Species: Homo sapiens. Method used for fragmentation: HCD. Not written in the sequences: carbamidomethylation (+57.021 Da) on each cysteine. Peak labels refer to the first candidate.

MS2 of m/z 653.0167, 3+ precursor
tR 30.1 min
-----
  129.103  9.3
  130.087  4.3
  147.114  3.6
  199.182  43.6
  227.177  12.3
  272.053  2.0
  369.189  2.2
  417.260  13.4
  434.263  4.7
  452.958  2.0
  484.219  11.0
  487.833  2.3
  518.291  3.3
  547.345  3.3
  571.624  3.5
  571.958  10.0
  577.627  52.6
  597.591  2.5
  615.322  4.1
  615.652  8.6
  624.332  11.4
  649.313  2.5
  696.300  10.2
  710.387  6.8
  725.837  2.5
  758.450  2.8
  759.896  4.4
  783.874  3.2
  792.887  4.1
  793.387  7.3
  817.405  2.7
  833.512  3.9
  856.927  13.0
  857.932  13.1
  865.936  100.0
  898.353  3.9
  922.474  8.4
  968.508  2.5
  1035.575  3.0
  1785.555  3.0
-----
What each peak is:
129.103 → y1-H2O
130.087 → y1-NH3
147.114 → y1
199.182 → a2
227.177 → b2
369.189 → internal PDR
417.260 → y8++
434.263 → y4
484.219 → internal PDRD
518.291 → y10++
547.345 → y5
577.627 → y16+++
615.322 → y12-H2O++
624.332 → y12++
696.300 → internal PDRDPD
710.387 → b6
759.896 → y14++
817.405 → y15++
833.512 → y8
856.927 → y16-H2O++
865.936 → y16++
922.474 → b8
1035.575 → y10
Candidates, best first:
  LLPDRDPDSDGTKISTVK (99%)
PTMs: none | Chemical formula: C83H141N23O31 | Calculated monoisotopic mass: 1956.0164 Da | Mass error: +6.1 ppm | Explained intensity: 81% | Backbone bonds with an ion: 9 of 17 | From protein: V-set and transmembrane domain-containing protein 2A (VSTM2A, Q8TAG5) | Location: 85-102 | Species: Homo sapiens